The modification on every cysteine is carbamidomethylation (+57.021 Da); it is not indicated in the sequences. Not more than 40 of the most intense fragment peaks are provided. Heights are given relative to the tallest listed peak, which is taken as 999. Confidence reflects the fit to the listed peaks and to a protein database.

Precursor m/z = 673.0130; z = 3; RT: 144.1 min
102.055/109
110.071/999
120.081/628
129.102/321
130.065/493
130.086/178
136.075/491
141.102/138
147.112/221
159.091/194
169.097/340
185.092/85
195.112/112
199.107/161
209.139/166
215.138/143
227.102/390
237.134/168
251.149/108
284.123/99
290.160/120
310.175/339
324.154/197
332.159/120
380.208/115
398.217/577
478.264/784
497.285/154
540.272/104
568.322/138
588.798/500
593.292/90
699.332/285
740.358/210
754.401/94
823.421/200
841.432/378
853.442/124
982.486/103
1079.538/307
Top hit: FLHVAWSPPEIFDPAYK - 0.99
Elemental formula: C100H137N21O24
Calculated mass: 2016.0145 Da
Mass error: +1.3 ppm
Share of listed intensity explained: 93%
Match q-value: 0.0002
Source protein: Fibronectin type III domain containing protein (Bm4801, A0A4E9F3V9)
Position in protein: 3467-3483
Fragment matches:
- y1+, 147.112
- y2+, 310.175
- y4+, 478.264
- y5+, 593.292
- y6+, 740.358
- y7+, 853.442
- y8+, 982.486
- y9+, 1079.538
- y9++, 540.272
- y10++, 588.798
- b3+, 398.217
- b4+, 497.285
- b5+, 568.322
- b6+, 754.401
- b7+, 841.432
- y1-H2O+, 129.102
- y1-NH3+, 130.086
- b3-H2O+, 380.208
- b7-H2O+, 823.421
- int PA-CO, 141.102
- int PA, 169.097
- int SP, 185.092
- int PP, 195.112
- int PE-CO, 199.107
- int HV-CO, 209.139
- int PE, 227.102
- int HV, 237.134
- int LH, 251.149
- int DPA, 284.123
- int PPE, 324.154
- int PAY, 332.159
- int PPEIFD, 699.332
- imm E, 102.055
- imm H, 110.071
- imm F, 120.081
- imm Y, 136.075
- imm W, 159.091

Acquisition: This one is from Brugia malayi. Sample details: material: microfilariae; time: microfilariae; treatment: PNGase F deglycosylation in 18O water; extract: total tryptic peptides (no enrichment). Enzymatic digestion was performed using trypsin. The mass spectrometer used was Q Exactive, with HCD as the fragmentation method.